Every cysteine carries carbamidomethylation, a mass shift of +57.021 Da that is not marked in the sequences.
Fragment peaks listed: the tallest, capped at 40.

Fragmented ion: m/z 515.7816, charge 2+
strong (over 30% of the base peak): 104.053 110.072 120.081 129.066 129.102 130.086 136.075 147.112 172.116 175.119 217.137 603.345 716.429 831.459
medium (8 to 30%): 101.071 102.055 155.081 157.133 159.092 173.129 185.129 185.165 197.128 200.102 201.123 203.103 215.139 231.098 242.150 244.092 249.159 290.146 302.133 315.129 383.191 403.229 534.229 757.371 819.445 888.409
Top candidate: AGADLSLLDR, 99%
Error: +3.1 ppm | Matched intensity: 37% | Organism: Homo sapiens | Measured neutral mass: 1029.549 Da
Assignments:
603.345	y5
175.119	y1
129.066	b2
716.429	y6
831.459	y7
315.129	b4
101.071	a2
403.229	y3
244.092	internal GAD
200.102	b3
290.146	y2

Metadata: The sample originates from Homo sapiens. Experimental condition: strain: primary erythroid progenitor (CFU-E) cells; material: whole cell lysate; clinical group: healthy donor; treatment: unstimulated, growth factor deprived; method: label-free LC-MS/MS, Q Exactive. The peptides come from proteins digested with trypsin. The method of fragmentation was HCD.